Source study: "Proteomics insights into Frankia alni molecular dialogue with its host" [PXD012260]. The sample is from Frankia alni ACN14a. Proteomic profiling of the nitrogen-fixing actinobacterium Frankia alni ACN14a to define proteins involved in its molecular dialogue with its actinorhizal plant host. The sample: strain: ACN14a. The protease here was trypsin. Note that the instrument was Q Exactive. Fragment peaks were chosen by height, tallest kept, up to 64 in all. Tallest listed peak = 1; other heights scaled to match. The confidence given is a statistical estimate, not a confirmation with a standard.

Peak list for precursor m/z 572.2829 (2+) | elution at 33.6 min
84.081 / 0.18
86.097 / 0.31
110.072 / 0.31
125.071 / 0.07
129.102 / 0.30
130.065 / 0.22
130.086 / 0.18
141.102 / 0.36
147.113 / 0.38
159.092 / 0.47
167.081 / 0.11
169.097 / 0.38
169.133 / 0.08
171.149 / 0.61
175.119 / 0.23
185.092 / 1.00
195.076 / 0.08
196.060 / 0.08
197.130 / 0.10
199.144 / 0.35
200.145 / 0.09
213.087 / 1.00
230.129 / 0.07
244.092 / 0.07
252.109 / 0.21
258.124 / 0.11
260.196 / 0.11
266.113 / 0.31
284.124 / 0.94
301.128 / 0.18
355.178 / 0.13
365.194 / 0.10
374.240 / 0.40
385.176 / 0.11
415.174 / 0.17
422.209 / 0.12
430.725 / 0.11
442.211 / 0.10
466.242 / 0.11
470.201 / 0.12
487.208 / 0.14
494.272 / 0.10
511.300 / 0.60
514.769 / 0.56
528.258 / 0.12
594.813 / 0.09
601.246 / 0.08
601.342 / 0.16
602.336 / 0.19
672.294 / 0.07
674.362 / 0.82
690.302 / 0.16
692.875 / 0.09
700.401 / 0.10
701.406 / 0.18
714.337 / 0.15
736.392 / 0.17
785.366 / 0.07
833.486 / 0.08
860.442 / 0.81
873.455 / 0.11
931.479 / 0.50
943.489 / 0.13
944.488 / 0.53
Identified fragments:
147.11,y1 +K
260.20,y2 +L
374.24,y3 +N
511.30,y4 +H
674.36,y5 +Y
860.44,y6 +W
430.73,y6^2+
931.48,y7 +A
466.24,y7^2+
514.77,y8^2+ +P
213.09,b2 +DP
284.12,b3 +A
470.20,b4 +W
129.10,y1-18
130.09,y1-17
494.27,y4-17
422.21,y6-17^2+
195.08,b2-18
266.11,b3-18
185.09,a2
442.21,a4
141.10,PA-28 internal
169.10,PA internal
230.13,AW-28 internal
252.11,HN internal
258.12,AW internal
301.13,YH internal
355.18,PAW internal
365.19,HNL internal
415.17,YHN internal
487.21,WYH internal
528.26,YHNL internal
84.08,imm K-17
86.10,imm L/I
110.07,imm H
159.09,imm W
Matches:
* DPAWYHNLK [almost certain]
Error: +0.3 ppm
Share of listed intensity explained: 73%
Bonds covered: 8 of 8
Protein: Uncharacterized protein (FRAAL1295, Q0RR66)
Protein positions: 79-87
Residues the ladder does not order: none